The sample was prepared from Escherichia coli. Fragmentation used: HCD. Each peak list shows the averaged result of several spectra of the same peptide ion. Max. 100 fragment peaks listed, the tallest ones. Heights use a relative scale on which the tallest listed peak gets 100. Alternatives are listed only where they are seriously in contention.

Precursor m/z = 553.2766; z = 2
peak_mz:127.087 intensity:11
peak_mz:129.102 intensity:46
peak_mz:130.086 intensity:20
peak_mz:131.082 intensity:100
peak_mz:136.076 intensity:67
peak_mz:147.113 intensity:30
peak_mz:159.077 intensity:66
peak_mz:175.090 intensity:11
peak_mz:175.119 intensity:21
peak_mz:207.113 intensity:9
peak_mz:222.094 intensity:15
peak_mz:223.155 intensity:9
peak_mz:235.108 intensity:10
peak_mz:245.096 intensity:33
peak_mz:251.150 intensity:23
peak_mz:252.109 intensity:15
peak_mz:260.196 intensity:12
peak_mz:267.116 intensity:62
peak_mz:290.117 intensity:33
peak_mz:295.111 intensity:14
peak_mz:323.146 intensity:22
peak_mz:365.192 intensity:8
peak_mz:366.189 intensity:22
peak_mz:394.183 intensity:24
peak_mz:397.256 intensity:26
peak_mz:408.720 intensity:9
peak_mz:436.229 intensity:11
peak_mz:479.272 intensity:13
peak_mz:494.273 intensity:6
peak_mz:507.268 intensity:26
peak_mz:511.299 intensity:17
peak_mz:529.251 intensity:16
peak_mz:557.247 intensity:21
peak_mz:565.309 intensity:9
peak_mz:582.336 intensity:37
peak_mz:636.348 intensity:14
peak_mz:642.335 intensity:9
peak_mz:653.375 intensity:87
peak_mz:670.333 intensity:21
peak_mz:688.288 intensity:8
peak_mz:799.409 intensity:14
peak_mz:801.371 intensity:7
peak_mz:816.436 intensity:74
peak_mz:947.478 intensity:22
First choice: SAMYAANHLK (prob. 99%)
Formula: C48H76N14O14S
Matched intensity: 79%
Bond coverage: 8 of 9
Protein match: Pyruvate kinase II (pykA, P21599)
Protein's organism: Escherichia coli
Ion assignments:
129.102: y1-18
130.086: y1-17
131.082: a2
136.076: immonium Y
147.113: y1
159.077: b2
207.113: YA-28 internal
223.155: HL-28 internal
235.108: YA internal
251.150: HL internal
252.109: NH internal
260.196: y2
267.116: MY-28 internal
290.117: b3
295.111: MY internal
323.146: ANH internal
365.192: NHL internal
394.183: AANH internal
397.256: y3
408.720: y7^2+
436.229: ANHL internal
494.273: y4-17
511.299: y4
565.309: y5-17
582.336: y5
636.348: y6-17
653.375: y6
799.409: y7-17
816.436: y7
947.478: y8